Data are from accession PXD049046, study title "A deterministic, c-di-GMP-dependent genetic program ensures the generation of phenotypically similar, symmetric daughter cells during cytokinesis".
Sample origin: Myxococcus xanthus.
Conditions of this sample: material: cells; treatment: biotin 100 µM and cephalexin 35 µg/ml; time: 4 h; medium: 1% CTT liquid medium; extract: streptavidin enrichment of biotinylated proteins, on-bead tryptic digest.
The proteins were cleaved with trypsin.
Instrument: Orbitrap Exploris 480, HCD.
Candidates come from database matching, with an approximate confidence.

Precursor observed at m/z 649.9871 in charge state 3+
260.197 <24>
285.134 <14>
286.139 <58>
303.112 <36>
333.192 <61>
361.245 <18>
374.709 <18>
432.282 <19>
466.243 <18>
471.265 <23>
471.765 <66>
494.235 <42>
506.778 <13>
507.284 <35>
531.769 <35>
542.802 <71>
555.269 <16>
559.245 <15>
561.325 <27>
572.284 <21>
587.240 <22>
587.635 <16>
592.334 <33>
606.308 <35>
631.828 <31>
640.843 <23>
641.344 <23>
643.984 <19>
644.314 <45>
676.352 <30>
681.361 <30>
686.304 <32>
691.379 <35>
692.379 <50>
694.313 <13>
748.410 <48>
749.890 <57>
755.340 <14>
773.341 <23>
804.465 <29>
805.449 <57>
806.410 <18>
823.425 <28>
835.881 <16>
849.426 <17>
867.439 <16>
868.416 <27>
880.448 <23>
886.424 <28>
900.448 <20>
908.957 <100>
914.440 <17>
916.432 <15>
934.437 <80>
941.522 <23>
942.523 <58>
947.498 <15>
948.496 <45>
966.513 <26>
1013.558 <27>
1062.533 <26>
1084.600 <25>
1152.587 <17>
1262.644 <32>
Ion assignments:
260.20 y2+
285.13 internal FH
303.11 b3+
361.25 y3+
432.28 y4+
531.77 y9++
559.25 a5+
561.33 y5+
572.28 b10++
587.24 b5+
606.31 y16+++
631.83 y11++
643.98 parent-H2O+++
644.31 parent-NH3+++
676.35 y6+
681.36 y12++
686.30 b6+
694.31 b12++
749.89 y13++
773.34 b7+
823.43 y14++
835.88 b15-H2O++
868.42 b8-H2O+
880.45 y15++
886.42 b8+
900.45 y16-NH3++
908.96 y16++
916.43 y8-H2O+
934.44 y8+
1062.53 y9+
1262.64 y11+
Matches:
1. MGNFHVSIKEEDEATLK | 99%
PTMs: none | Chemical formula: C84H134N22O29S | Theoretical neutral mass: 1946.9408 Da | Explained intensity: 47% | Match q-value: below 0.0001 | Order not fixed by the main ion series: L16-K17